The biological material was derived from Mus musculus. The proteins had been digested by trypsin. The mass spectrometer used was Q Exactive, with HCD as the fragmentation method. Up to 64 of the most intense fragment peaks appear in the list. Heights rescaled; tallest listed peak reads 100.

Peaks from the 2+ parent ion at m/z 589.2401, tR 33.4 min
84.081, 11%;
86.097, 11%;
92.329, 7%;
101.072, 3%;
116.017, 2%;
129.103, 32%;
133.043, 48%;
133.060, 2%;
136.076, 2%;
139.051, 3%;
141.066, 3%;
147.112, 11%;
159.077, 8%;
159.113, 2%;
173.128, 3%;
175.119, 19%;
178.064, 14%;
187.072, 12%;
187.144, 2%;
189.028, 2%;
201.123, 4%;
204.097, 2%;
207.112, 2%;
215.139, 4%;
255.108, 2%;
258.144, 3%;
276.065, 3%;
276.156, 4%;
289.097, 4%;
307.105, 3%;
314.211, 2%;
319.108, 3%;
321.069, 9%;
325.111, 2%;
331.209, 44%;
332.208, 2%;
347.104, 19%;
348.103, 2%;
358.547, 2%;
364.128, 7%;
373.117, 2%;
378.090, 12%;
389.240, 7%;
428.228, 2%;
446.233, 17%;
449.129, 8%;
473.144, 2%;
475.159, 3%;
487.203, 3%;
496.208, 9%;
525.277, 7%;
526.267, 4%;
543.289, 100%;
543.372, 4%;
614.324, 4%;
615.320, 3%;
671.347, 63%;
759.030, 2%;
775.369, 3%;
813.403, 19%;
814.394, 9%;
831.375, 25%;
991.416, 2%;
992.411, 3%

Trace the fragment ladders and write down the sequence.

The precursor ion at m/z 589.2401 carries charge 2+, so its neutral mass is 1176.466 Da.

y ladder as read from the C-terminus, with water plus a proton (19.018) as the base:
y1 175.119: +156.101 = R
y 331.209: +156.090 = a gap that could be R, or G + V
y 446.233: +115.024 = tentatively D
y 543.289: +97.056 = P
y 614.324: +71.035 = A
y 671.347: +57.023 = G
y 831.375: +160.028 = C(+57.02)
y 991.416: +160.041 = C(+57.02)
Final y -> MH+: 186.06 = a gap that could be A + D, or E + G

The b series goes from the N-terminus, and its starting value is a proton (1.007):
b 187.072: +186.065 = a gap that could be W, or A + D, or E + G
b 347.104: +160.032 = C(+57.02)

Result: (186.065 Da)C(cam)C(cam)GAP(115.024 Da)(156.090 Da)R, incomplete where a mass is shown.

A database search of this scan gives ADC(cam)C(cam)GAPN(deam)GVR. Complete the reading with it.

186.065 = AD (calculated 186.064)
115.024 = N(deam) (calculated 115.027)
156.090 = GV (calculated 156.090)
The peptide's calculated mass is 1176.465 Da.

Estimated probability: 0.98
Peaks accounted for: y(1) at 175.119 | y(3) at 331.209 | y(4) at 446.233 | y(5) at 543.289 | y(6) at 614.324 | y(7) at 671.347 | y(8) at 831.375 | y(9) at 991.416 | y(9)^2 at 496.208 | b(2) at 187.072 | b(3) at 347.104 | y(4)-H2O at 428.228 | y(5)-NH3 at 526.267 | a(2) at 159.077 | a(3) at 319.108 | int(DC(cam)) at 276.065 | int(C(cam)GA) at 289.097 | int(C(cam)C(cam)) at 321.069 | int(C(cam)C(cam)G) at 378.090 | int(C(cam)C(cam)GA) at 449.129 | imm(C(cam)) at 133.043 | y(9) M+1 at 992.411